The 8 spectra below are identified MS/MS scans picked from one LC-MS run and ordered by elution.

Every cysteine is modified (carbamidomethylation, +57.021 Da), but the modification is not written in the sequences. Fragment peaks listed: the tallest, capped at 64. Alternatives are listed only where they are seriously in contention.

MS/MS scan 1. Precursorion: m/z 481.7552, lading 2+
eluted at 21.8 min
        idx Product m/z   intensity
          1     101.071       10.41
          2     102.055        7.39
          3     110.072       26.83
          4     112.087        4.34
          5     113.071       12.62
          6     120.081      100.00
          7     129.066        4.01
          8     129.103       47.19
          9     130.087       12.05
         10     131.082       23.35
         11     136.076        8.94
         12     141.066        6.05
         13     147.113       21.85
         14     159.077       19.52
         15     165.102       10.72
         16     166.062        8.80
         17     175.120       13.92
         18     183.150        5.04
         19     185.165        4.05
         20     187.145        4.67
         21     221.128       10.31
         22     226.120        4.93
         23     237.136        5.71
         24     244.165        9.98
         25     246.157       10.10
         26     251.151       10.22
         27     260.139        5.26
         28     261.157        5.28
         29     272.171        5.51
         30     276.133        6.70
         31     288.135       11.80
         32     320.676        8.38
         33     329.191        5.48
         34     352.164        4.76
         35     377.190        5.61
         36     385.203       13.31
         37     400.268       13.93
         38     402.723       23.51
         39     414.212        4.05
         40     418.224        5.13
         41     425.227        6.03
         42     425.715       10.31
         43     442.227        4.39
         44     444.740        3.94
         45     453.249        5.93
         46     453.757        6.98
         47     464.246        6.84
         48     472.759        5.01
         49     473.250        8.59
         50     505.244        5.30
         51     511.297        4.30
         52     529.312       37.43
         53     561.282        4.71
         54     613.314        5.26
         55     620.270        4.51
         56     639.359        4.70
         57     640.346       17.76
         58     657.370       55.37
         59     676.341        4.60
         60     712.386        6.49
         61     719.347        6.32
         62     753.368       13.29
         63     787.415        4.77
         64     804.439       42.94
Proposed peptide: GTFQERPK (prob. 0.99)
Share of listed intensity explained: 66%
Taxon: Bombyx mori
Annotation: 147.113 (y1) | 244.165 (y2) | 400.268 (y3) | 529.312 (y4) | 657.370 (y5) | 329.191 (y5++) | 804.439 (y6) | 402.723 (y6++) | 453.249 (y7++) | 159.077 (b2) | 719.347 (b6) | 129.103 (y1-H2O) | 130.087 (y1-NH3) | 511.297 (y4-H2O) | 639.359 (y5-H2O) | 640.346 (y5-NH3) | 320.676 (y5-NH3++) | 787.415 (y6-NH3) | 141.066 (b2-H2O) | 288.135 (b3-H2O) | 131.082 (a2) | 473.250 (p-NH3++) | 276.133 (int(FQ)) | 414.212 (int(QER)) | 561.282 (int(FQER)) | 101.071 (imm(Q)) | 102.055 (imm(E)) | 112.087 (imm(R-NH3)) | 120.081 (imm(F))

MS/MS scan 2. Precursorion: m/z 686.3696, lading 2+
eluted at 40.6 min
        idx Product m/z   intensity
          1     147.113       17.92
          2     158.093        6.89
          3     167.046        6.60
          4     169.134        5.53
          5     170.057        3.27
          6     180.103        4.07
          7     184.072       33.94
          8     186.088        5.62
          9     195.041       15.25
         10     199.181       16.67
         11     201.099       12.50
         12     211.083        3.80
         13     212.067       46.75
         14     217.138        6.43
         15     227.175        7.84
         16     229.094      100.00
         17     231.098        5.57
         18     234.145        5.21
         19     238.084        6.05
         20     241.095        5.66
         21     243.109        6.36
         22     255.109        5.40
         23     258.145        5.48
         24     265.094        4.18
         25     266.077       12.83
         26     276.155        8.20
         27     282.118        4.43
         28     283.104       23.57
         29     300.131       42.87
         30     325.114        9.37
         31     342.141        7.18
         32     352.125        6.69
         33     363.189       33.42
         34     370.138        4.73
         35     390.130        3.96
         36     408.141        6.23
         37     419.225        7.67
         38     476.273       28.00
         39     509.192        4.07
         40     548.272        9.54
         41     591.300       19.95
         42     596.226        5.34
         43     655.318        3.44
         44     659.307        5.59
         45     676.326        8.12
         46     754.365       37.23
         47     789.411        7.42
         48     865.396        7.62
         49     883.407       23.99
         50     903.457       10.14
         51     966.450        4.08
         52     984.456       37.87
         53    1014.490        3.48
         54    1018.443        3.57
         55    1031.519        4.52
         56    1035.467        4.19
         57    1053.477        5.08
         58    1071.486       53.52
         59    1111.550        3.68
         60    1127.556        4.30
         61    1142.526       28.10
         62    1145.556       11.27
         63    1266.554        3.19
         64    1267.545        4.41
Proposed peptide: ILNQNLQEGQSK (prob. 0.90)
Share of listed intensity explained: 14%
Annotation: 147.113 (y1) | 234.145 (y2) | 419.225 (y4) | 548.272 (y5) | 676.326 (y6) | 789.411 (y7) | 903.457 (y8) | 1031.519 (y9) | 1145.556 (y10) | 227.175 (b2) | 659.307 (y6-NH3) | 1014.490 (y9-NH3) | 1127.556 (y10-H2O) | 199.181 (a2)
Further peaks fit a co-eluting peptide: NNASTEYDLSEK, 2+, precursor 685.81. Ions: 229.094 (b2) | 276.155 (y2) | 300.131 (b3) | 363.189 (y3) | 476.273 (y4) | 591.300 (y5) | 754.365 (y6) | 883.407 (y7) | 984.456 (y8) | 1071.486 (y9) | 1142.526 (y10)

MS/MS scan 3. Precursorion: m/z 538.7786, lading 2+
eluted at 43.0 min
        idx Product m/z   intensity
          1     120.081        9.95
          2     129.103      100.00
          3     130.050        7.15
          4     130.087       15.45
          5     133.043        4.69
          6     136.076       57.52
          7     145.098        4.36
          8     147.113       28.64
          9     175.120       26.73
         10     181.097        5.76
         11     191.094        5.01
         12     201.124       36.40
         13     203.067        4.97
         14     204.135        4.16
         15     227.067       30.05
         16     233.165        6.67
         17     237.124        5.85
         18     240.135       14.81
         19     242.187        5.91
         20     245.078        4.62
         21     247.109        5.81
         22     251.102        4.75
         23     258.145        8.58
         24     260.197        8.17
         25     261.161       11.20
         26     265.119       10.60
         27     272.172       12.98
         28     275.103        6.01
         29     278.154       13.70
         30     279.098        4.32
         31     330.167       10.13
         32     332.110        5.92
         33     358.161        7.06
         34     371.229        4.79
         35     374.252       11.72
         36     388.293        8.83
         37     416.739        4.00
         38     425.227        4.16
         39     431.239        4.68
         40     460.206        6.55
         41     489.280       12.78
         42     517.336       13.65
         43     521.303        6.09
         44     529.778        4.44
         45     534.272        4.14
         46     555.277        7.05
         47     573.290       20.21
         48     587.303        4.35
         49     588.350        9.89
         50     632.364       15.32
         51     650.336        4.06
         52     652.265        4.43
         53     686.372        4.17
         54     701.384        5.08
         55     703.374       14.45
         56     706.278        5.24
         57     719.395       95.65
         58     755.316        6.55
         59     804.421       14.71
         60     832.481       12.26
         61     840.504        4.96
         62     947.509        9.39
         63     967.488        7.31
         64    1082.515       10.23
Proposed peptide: [Acetyl]-SDISDEKLK (prob. 0.99)
Share of listed intensity explained: 49%
Taxon: Bombyx mori
Annotation: 147.113 (y1) | 260.197 (y2) | 388.293 (y3) | 517.336 (y4) | 632.364 (y5) | 719.395 (y6) | 832.481 (y7) | 416.739 (y7++) | 947.509 (y8) | 130.050 (b1) | 245.078 (b2) | 358.161 (b3) | 129.103 (y1-H2O) | 130.087 (y1-NH3) | 242.187 (y2-H2O) | 701.384 (y6-H2O) | 227.067 (b2-H2O) | 330.167 (a3) | 529.778 (p-H2O++) | 332.110 (int(SDE)) | 371.229 (int(EKL)) | 460.206 (int(SDEK))

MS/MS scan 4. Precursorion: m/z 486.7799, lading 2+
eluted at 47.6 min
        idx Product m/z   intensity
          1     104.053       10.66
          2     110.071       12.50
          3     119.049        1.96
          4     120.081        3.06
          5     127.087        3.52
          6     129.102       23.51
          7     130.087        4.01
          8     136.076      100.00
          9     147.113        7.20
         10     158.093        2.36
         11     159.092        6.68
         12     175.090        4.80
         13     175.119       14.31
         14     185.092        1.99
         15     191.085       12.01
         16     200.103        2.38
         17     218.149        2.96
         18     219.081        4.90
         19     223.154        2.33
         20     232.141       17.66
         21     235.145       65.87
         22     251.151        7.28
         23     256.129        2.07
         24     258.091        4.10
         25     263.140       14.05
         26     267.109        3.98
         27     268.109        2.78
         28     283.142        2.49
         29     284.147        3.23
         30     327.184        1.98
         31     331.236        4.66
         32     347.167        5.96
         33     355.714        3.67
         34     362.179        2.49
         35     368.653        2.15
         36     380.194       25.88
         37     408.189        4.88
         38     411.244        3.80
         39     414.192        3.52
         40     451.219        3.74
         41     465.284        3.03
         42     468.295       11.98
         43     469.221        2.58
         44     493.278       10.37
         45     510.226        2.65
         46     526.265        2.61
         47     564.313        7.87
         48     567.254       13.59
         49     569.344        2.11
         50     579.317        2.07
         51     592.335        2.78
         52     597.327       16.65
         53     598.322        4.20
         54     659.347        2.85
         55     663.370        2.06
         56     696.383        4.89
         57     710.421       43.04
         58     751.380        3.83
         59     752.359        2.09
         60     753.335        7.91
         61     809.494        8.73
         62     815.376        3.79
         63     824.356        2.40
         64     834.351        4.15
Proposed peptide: YVLEHLAK (prob. 0.99)
Share of listed intensity explained: 61%
Annotation: 147.113 (y1) | 218.149 (y2) | 331.236 (y3) | 468.295 (y4) | 710.421 (y6) | 355.714 (y6++) | 809.494 (y7) | 263.140 (b2) | 129.102 (y1-H2O) | 130.087 (y1-NH3) | 235.145 (a2) | 223.154 (int(HL-CO)) | 251.151 (int(HL)) | 267.109 (int(EH)) | 380.194 (int(LEH)) | 493.278 (int(LEHL)) | 110.071 (imm(H)) | 136.076 (imm(Y))

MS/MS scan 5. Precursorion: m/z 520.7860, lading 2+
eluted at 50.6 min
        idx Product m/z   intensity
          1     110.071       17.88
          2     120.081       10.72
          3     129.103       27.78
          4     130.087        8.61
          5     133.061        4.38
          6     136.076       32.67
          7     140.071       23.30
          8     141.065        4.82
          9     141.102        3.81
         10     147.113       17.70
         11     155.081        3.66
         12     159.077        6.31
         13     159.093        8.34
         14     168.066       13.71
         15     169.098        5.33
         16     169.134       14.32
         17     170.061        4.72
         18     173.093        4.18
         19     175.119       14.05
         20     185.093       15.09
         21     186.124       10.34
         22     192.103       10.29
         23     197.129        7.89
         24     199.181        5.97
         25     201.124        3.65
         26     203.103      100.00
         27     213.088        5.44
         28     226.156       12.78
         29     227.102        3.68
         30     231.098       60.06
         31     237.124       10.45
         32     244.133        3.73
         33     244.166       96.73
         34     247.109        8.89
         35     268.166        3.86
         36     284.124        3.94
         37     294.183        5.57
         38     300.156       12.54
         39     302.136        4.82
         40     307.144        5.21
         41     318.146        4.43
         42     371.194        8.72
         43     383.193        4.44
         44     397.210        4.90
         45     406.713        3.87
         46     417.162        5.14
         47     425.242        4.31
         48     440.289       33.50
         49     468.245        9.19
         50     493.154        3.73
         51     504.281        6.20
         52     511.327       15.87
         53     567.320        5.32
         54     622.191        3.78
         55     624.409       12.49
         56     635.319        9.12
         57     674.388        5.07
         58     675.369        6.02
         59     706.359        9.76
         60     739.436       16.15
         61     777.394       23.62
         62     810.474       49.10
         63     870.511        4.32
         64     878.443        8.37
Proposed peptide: TEADLAPVPK (prob. 0.99)
Share of listed intensity explained: 61%
Taxon: Bombyx mori
Annotation: 147.113 (y1) | 244.166 (y2) | 440.289 (y4) | 511.327 (y5) | 624.409 (y6) | 739.436 (y7) | 810.474 (y8) | 231.098 (b2) | 302.136 (b3) | 417.162 (b4) | 129.103 (y1-H2O) | 130.087 (y1-NH3) | 226.156 (y2-H2O) | 213.088 (b2-H2O) | 284.124 (b3-H2O) | 203.103 (a2) | 141.102 (int(AP-CO)) | 169.098 (int(AP)) | 169.134 (int(PV-CO)) | 197.129 (int(PV)) | 268.166 (int(APV)) | 294.183 (int(PVP)) | 300.156 (int(ADL)) | 371.194 (int(ADLA)) | 397.210 (int(DLAP))

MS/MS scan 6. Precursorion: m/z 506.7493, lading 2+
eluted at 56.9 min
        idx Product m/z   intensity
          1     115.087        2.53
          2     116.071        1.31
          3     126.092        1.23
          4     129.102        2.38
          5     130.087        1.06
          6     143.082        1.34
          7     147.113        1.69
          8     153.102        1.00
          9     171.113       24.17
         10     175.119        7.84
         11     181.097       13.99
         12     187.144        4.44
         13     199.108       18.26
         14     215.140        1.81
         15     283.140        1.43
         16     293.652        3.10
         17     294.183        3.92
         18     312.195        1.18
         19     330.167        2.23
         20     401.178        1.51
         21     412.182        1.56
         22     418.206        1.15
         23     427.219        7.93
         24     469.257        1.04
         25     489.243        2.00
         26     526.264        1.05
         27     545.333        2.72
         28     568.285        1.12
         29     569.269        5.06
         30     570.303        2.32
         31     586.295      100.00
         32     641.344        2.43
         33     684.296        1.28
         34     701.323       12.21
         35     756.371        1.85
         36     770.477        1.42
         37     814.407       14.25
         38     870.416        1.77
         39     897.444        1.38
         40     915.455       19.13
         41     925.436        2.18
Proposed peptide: AANDATFFR (prob. 0.90)
Share of listed intensity explained: 8%
Annotation: 175.119 (y1) | 469.257 (y3) | 570.303 (y4) | 641.344 (y5) | 756.371 (y6) | 870.416 (y7) | 143.082 (b2) | 115.087 (a2)

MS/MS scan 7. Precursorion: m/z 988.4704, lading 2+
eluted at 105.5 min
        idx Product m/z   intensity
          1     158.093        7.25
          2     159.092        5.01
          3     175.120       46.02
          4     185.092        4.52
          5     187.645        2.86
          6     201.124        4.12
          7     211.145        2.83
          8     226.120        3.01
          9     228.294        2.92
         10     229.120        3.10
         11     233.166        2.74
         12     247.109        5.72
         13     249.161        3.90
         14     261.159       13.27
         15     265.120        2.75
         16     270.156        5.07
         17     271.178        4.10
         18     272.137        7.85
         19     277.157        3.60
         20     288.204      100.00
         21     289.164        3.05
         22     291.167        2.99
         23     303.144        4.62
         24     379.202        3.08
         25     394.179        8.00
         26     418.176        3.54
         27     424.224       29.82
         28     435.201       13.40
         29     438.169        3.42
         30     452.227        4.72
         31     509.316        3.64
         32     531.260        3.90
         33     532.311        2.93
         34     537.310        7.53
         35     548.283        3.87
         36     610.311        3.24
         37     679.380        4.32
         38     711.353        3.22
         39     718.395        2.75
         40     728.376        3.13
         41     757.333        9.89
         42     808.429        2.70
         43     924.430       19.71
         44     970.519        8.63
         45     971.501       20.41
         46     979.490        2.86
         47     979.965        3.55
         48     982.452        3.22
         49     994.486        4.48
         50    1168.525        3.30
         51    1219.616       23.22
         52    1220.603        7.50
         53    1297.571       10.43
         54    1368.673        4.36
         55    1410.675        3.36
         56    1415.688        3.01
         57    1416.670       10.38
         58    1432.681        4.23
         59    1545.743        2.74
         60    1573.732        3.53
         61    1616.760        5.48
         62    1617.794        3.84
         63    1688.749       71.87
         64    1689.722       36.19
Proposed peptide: [Gln->pyro-Glu]-QYYYRPQWELYDLR (prob. 0.99)
Share of listed intensity explained: 54%
Taxon: Bombyx mori
Annotation: 175.120 (y1) | 288.204 (y2) | 679.380 (y5) | 808.429 (y6) | 1219.616 (y9) | 610.311 (y9++) | 438.169 (b3) | 757.333 (b5) | 982.452 (b7) | 1168.525 (b8) | 1297.571 (b9) | 1573.732 (b11) | 1688.749 (b12) | 158.093 (y1-NH3) | 271.178 (y2-NH3) | 548.283 (y4-H2O) | 247.109 (a2) | 979.965 (p-NH3++) | 201.124 (int(DL-CO)) | 226.120 (int(PQ)) | 229.120 (int(DL)) | 249.161 (int(LY-CO)) | 277.157 (int(LY)) | 159.092 (imm(W))

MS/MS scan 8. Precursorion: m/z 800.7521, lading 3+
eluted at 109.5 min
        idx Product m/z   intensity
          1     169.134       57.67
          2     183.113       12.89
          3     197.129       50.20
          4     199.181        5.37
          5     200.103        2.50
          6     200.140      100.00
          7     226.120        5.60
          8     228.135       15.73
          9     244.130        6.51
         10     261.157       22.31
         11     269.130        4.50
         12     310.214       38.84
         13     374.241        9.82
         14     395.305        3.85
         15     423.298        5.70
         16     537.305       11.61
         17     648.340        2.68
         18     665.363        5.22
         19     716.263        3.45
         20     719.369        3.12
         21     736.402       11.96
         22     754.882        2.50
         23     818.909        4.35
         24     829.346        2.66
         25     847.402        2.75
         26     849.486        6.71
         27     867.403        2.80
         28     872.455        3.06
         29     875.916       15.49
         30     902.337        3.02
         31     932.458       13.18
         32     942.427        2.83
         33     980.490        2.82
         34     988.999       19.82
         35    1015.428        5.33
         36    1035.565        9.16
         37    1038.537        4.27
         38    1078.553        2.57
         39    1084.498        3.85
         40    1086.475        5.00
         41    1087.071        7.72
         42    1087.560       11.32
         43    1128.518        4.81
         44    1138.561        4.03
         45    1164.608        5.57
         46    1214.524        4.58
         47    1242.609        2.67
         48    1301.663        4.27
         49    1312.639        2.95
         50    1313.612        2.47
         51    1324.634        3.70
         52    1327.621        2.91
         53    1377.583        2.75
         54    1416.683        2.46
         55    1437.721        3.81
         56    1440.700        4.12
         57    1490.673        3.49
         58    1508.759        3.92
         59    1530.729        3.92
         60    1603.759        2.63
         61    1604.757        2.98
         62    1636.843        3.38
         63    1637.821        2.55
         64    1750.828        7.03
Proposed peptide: NIPVLIGYNDHEWLAQYLNK (prob. 0.99)
Share of listed intensity explained: 73%
Taxon: Bombyx mori
Annotation: 261.157 (y2) | 374.241 (y3) | 537.305 (y4) | 665.363 (y5) | 736.402 (y6) | 849.486 (y7) | 1035.565 (y8) | 1164.608 (y9) | 1301.663 (y10) | 1416.683 (y11) | 1530.729 (y12) | 847.402 (y13++) | 1750.828 (y14) | 875.916 (y14++) | 988.999 (y16++) | 1038.537 (y17++) | 228.135 (b2) | 244.130 (y2-NH3) | 648.340 (y5-NH3) | 719.369 (y6-NH3) | 867.403 (y14-NH3++) | 980.490 (y16-NH3++) | 1078.553 (y18-NH3++) | 200.140 (a2) | 169.134 (int(PV-CO)) | 197.129 (int(PV)) | 200.103 (int(AQ)) | 310.214 (int(IPV)) | 423.298 (int(IPVL))

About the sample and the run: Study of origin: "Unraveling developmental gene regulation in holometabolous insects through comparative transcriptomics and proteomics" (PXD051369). Species: Bombyx mori. Cryo-milled whole animals lysed in LDS/DTT, short NuPAGE gel run, in-gel trypsin digestion, C18 StageTips; 50 cm C18 nanoLC, Orbitrap Exploris 480, positive mode, top-20 DDA; MaxQuant LFQ. Recorded for this sample: material: whole animal; time: pupa, day 3 post-pupation; stage: pupa. Proteolysis was carried out with trypsin. How were the spectra acquired? On Orbitrap Exploris 480, using HCD.